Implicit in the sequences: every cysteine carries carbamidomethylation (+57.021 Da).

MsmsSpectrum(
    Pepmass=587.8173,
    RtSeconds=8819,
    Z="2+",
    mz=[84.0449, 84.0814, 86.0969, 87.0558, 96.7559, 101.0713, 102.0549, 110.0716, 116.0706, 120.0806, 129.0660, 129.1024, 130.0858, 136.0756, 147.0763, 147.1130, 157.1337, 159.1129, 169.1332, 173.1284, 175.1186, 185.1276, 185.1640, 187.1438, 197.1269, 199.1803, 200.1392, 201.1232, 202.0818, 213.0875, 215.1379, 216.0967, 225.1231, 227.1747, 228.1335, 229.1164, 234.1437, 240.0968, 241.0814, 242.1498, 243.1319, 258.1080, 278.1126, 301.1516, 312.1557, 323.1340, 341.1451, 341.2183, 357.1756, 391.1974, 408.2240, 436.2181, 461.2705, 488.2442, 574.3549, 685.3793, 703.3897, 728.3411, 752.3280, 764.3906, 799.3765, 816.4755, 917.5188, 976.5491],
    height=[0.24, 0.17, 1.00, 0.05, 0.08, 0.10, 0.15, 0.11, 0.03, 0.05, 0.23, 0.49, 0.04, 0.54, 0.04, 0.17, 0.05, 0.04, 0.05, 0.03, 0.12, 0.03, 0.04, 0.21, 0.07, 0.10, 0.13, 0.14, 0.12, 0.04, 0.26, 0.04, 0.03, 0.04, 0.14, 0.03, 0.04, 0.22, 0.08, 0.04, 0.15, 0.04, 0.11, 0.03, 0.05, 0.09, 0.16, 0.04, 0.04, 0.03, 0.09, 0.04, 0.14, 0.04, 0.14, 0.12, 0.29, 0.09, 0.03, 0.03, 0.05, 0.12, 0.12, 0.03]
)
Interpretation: EQTLELSNLK
Assignment confidence: very strong
Chemical formula: C50H87N13O19; Matched intensity: 50%; Bonds covered: 6 of 9; From protein: Spectrin beta chain (TRIADDRAFT_32414, B3SAT8); Precursor neutral mass: 1173.620 Da; Order not shown by the fragments: E1-Q2, S7-L9
Fragment assignments:
m/z 86.0969: Imm-L/I
m/z 129.1024: y(1)-H2O
m/z 703.3897: y(6)
m/z 84.0449: Imm-E-H2O
m/z 240.0968: b(2)-H2O
m/z 84.0814: Imm-K-NH3
m/z 147.1130: y(1)
m/z 341.1451: b(3)-H2O
m/z 102.0549: a(1)
m/z 574.3549: y(5)
m/z 461.2705: y(4)
m/z 816.4755: y(7)
m/z 917.5188: y(8)
m/z 685.3793: y(6)-H2O
m/z 101.0713: Imm-Q
m/z 241.0814: b(2)-NH3
m/z 87.0558: Imm-N
m/z 130.0858: y(1)-NH3
m/z 258.1080: b(2)

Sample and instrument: Organism: Trichoplax sp. H2. Sample details: material: whole animals. Protease used: trypsin. Fragment spectra were generated by HCD and measured on Q Exactive.